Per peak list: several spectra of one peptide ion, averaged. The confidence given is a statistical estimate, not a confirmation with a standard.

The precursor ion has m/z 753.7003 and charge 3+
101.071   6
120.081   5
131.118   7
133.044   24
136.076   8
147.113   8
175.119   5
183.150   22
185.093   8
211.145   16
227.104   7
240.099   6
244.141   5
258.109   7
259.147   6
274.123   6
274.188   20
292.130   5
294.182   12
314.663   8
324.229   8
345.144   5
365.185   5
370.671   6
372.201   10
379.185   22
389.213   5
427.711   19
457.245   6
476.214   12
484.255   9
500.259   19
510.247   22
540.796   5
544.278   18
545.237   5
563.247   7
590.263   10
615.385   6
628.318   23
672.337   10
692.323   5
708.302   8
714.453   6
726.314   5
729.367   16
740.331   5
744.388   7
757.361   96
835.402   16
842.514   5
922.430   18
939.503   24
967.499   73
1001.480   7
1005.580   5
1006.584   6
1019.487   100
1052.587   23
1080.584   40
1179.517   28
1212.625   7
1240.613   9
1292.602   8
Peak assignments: y1 147.113 | y2 294.182 | y3 457.245 | y4 544.278 | y5 672.337 | y6 835.402 | y7 922.430 | y8 1019.487 | y8 2+ 510.247 | y9 1179.517 | y9 2+ 590.263 | y10 1292.602 | b2 244.141 | b3 372.201 | b4 500.259 | b5 628.318 | b5 2+ 314.663 | b6 757.361 | b6 2+ 379.185 | b7 2+ 427.711 | b8 967.499 | b8 2+ 484.255 | b9 1080.584 | b9 2+ 540.796 | b10 1240.613 | y8-H2O 1001.480 | b6-NH3 740.331 | b6-NH3 2+ 370.671 | a6 729.367 | a8 939.503 | a9 1052.587 | a10 1212.625 | PL-CO internal 183.150 | PS internal 185.093 | PL internal 211.145 | EP internal 227.104 | QE-H2O internal 240.099 | QE internal 258.109 | LC(cam) internal 274.123 | YQ internal 292.130 | PLL internal 324.229 | PSYQ internal 476.214 | PSYQS internal 563.247 | PSYQSY internal 726.314 | immonium Q 101.071 | immonium F 120.081 | immonium C(cam) 133.044 | immonium Y 136.076
Peptide call: RSQQQEPLLC(cam)PSYQSYFK
Reliability: 0.99
Modified residues: carbamidomethylation on C10 | Theoretical neutral mass: 2258.0790 Da | Bond coverage: 16 of 17

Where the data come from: Taxon: Homo sapiens. Peptide fragmentation: HCD.